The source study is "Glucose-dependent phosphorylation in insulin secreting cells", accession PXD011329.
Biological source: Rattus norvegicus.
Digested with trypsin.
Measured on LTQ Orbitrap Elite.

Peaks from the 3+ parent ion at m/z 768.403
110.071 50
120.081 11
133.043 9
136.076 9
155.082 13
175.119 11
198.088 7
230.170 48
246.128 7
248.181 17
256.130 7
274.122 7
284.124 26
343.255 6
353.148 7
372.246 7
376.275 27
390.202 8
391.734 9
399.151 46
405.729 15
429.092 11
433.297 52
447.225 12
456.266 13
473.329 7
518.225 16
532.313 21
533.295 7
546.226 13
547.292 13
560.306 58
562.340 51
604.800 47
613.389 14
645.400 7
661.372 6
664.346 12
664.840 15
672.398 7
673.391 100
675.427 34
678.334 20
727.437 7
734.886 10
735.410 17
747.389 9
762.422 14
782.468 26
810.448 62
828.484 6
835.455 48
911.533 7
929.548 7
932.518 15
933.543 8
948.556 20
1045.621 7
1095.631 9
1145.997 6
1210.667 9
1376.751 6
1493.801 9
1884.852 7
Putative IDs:
- [TMT6plex]-C[Carbamidomethyl]GILHPGEDFLC[Carbamidomethyl]LEGK[TMT6plex]: 65%
- [TMT6plex]-C[Carbamidomethyl]GIIHPGEDFLC[Carbamidomethyl]LEGK[TMT6plex]: 30%
Neutral mass: 2302.187 Da
Ion assignments (top candidate):
376.275 → y1+ +K[TMT6plex]
433.297 → y2+ +G
562.340 → y3+ +E
675.427 → y4+ +L
835.455 → y5+ +C[Carbamidomethyl]
390.202 → b1+ +[TMT6plex]-C[Carbamidomethyl]
447.225 → b2+ +G
560.306 → b3+ +I
673.391 → b4+ +L
810.448 → b5+ +H
405.729 → b5++
547.292 → b8++ +PGE
604.800 → b9++ +D
678.334 → b10++ +F
532.313 → a3+
645.400 → a4+
155.082 → internal PG
246.128 → internal LC[Carbamidomethyl]-CO
274.122 → internal LC[Carbamidomethyl]
284.124 → internal PGE
399.151 → internal PGED
110.071 → immonium H
120.081 → immonium F
133.043 → immonium C(cam)
230.170 → whole tag